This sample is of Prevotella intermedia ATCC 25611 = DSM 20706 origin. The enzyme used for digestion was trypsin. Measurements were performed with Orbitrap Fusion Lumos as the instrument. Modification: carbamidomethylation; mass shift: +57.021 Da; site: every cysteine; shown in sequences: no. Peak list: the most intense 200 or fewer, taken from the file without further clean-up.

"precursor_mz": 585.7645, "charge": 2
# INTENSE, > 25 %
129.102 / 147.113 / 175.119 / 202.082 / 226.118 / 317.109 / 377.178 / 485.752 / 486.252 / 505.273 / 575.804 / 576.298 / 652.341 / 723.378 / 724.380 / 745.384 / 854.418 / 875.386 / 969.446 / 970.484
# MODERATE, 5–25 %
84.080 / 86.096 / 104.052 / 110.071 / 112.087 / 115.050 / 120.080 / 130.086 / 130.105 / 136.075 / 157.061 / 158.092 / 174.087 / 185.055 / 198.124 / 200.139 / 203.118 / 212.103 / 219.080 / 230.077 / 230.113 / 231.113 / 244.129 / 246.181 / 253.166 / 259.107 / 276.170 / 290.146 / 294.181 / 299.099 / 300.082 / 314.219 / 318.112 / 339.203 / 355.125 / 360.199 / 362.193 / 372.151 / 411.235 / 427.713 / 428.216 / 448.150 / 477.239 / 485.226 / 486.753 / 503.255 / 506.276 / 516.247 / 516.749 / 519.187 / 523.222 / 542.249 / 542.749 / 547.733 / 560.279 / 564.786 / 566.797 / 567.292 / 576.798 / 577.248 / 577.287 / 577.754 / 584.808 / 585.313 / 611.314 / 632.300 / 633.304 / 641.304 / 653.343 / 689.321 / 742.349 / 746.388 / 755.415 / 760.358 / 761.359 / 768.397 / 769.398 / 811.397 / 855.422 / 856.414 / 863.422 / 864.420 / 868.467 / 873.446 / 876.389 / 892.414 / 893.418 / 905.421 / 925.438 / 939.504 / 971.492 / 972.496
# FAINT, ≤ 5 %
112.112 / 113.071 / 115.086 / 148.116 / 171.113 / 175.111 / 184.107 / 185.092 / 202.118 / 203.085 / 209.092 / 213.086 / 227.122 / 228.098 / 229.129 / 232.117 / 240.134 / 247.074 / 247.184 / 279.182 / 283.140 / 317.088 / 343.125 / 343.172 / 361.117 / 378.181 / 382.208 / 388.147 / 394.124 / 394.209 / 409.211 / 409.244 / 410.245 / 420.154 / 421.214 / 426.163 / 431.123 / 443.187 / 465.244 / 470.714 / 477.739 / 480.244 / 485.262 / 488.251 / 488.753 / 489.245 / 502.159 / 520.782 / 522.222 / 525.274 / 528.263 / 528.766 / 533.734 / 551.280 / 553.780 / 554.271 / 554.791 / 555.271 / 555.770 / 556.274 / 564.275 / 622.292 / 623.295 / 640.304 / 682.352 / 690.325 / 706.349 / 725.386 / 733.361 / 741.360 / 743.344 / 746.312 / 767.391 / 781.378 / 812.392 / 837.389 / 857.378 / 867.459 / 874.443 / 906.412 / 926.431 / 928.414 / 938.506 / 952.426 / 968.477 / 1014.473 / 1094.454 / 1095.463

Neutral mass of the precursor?
It comes to 1169.514 Da, via (m/z − 1.00728) × 2.

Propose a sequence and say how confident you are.
- SNDMAFKSDR: secure

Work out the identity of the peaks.
175.119 -> y1, 290.146 -> y2, 377.178 -> y3, 505.273 -> y4, 652.341 -> y5, 723.378 -> y6, 362.193 -> y6++, 854.418 -> y7, 427.713 -> y7++, 969.446 -> y8, 485.226 -> y8++, 542.249 -> y9++, 202.082 -> b2, 317.109 -> b3, 448.150 -> b4, 519.187 -> b5, 158.092 -> y1-NH3, 488.251 -> y4-NH3, 706.349 -> y6-NH3, 837.389 -> y7-NH3, 952.426 -> y8-NH3, 533.734 -> y9-NH3++, 185.055 -> b2-NH3, 299.099 -> b3-H2O, 300.082 -> b3-NH3, 431.123 -> b4-NH3, 502.159 -> b5-NH3, 174.087 -> a2, 420.154 -> a4, 577.248 -> precursor-NH3++, 203.085 -> int(MA), 219.080 -> int(DM-CO), 230.077 -> int(ND), 247.074 -> int(DM), 276.170 -> int(FK), 318.112 -> int(DMA), 361.117 -> int(NDM), 84.080 -> imm. K-NH3, 104.052 -> imm. M, 112.087 -> imm. R-NH3, 120.080 -> imm. F, 378.181 -> y3 isotope, 428.216 -> y7++ isotope, 506.276 -> y4 isotope, 542.749 -> y9++ isotope, 577.754 -> precursor-NH3++ isotope, 653.343 -> y5 isotope, 724.380 -> y6 isotope, 725.386 -> y6 2nd isotope, 855.422 -> y7 isotope

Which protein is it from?
TonB-dependent receptor (CTM58_08615, A0A2M8TW07), residues 291 to 300; number of other genes with the same peptide: 12.

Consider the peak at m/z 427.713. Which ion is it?
Ion y7++ is the peak at m/z 427.713: the last 7 residues (MAFKSDR), charge 2+.

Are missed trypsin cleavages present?
Uncut after K7; total 1.

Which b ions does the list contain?
b2, b3, b4 and b5.